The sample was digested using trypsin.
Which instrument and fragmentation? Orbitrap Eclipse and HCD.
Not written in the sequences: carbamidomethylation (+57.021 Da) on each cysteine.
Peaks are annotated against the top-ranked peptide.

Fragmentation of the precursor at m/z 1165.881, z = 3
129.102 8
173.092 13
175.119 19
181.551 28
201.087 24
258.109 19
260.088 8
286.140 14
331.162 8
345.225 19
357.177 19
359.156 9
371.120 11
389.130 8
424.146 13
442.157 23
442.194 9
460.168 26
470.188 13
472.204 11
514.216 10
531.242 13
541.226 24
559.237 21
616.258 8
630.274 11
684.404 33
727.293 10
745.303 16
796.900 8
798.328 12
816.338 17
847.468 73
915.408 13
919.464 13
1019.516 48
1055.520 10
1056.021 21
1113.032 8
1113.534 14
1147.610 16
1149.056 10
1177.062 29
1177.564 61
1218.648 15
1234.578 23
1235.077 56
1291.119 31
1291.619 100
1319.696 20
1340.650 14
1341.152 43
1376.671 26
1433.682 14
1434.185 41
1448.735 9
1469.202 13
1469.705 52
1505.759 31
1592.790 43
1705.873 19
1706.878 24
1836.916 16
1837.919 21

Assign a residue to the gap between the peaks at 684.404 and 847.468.
Subtraction gives 163.064, which matches the residue mass of tyrosine (Y) (163.063).

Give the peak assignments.
m/z 175.119: y1 +R
m/z 345.225: y3 +AV
m/z 684.404: y6 +PLE
m/z 847.468: y7 +Y
m/z 1019.516: y9 +GD
m/z 1147.610: y10 +K
m/z 1218.648: y11 +A
m/z 1319.696: y12 +T
m/z 1448.735: y13 +E
m/z 1505.759: y14 +G
m/z 1592.790: y15 +S
m/z 796.900: y15^2
m/z 1705.873: y16 +L
m/z 1836.916: y17 +M
m/z 1055.520: y19^2 +CI
m/z 1113.032: y20^2 +D
m/z 1177.062: y22^2 +GA
m/z 1234.578: y23^2 +D
m/z 1291.119: y24^2 +L
m/z 1340.650: y25^2 +V
m/z 1433.682: y27^2 +N[+0.9840]A
m/z 1469.202: y28^2 +A
m/z 201.087: b2 +AE
m/z 258.109: b3 +G
m/z 460.168: b5 +SD
m/z 559.237: b6 +V
m/z 630.274: b7 +A
m/z 745.303: b8 +N[+0.9840]
m/z 816.338: b9 +A
m/z 915.408: b10 +V
m/z 442.157: b5-H2O
m/z 541.226: b6-H2O
m/z 727.293: b8-H2O
m/z 798.328: b9-H2O
m/z 173.092: a2
m/z 531.242: a6
m/z 260.088: int. GSD
m/z 286.140: int. DVA
m/z 357.177: int. VAN[+0.9840]A
m/z 359.156: int. GSDV
m/z 389.130: int. EGSD
m/z 1056.021: y19^2 isotope
m/z 1113.534: y20^2 isotope
m/z 1177.564: y22^2 isotope
m/z 1235.077: y23^2 isotope
m/z 1341.152: y25^2 isotope
m/z 1434.185: y27^2 isotope
m/z 1706.878: y16 isotope
m/z 1837.919: y17 isotope

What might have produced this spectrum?
AEGSDVAN[+0.9840]AVLDGADCIMLSGETAKGDYPLEAVR
Certainty: firm

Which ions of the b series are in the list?
b2, b3, b5, b6, b7, b8, b9 and b10.